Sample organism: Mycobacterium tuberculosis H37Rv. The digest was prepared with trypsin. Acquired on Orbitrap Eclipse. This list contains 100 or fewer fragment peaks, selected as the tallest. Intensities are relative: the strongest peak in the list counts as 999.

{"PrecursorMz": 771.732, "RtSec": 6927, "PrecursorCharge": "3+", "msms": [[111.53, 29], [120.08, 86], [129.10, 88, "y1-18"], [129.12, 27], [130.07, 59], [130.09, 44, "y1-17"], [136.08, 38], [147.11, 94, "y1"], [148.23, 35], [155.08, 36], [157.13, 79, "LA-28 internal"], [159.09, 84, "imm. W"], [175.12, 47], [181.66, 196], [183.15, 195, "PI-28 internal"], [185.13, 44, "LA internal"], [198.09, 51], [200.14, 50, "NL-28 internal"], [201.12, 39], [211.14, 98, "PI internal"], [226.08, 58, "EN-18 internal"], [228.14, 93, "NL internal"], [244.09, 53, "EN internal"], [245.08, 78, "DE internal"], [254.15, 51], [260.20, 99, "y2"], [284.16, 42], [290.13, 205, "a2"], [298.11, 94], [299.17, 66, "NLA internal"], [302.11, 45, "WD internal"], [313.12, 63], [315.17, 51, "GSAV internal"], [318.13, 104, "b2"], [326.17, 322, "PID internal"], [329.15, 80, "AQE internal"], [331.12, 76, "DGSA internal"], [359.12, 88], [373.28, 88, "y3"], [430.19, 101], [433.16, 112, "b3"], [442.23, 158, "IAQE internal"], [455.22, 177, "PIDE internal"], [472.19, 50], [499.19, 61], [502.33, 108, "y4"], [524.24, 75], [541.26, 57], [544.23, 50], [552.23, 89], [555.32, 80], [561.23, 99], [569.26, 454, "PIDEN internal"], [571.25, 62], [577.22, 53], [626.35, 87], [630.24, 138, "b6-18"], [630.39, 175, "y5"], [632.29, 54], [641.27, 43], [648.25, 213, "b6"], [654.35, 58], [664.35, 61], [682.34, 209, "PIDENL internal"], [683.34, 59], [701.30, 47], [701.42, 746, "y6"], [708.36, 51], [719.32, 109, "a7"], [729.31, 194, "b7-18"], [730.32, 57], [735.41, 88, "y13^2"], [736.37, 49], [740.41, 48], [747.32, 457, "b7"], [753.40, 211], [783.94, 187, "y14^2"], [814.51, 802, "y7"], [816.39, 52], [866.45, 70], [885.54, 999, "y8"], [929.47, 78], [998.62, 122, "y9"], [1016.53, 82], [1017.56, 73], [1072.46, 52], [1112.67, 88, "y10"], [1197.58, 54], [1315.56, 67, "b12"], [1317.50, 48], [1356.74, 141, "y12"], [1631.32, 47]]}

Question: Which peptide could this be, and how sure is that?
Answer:
* MWDGSAVPIDENLAIAQELLK	almost certain, 99%

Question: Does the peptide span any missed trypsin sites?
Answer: Missed sites: 0.